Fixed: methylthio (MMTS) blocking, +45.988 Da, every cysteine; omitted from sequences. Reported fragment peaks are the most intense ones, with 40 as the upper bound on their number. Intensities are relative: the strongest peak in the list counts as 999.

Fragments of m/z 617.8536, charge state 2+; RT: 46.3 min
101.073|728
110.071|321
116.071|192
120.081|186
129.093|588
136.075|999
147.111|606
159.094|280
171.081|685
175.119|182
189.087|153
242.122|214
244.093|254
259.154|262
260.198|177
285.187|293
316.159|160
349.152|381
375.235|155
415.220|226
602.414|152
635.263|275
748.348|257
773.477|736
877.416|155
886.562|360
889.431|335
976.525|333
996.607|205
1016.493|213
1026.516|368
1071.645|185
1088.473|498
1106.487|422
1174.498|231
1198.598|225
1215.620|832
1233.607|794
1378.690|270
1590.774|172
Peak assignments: y1+ 147.111, y2+ 260.198, y7+ 773.477, y8+ 886.562, y10+ 1071.645, b3+ 349.152, y9-H2O+ 996.607, int(SEVV) 415.220, imm(Q) 101.073, imm(Y) 136.075
Match: YGQISEVVVIK (99%)
Calculated mass: 1233.6969 Da | Precursor mass error: -3.4 ppm | Intensity explained: 33% | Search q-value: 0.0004 | Order taken from the database: G2-Q3, S5-V9

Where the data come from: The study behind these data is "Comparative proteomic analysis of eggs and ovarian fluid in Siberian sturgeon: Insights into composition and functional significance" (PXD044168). Sample organism: Acipenser baerii. The protease here was trypsin. MS/MS acquired on Orbitrap Exploris 480.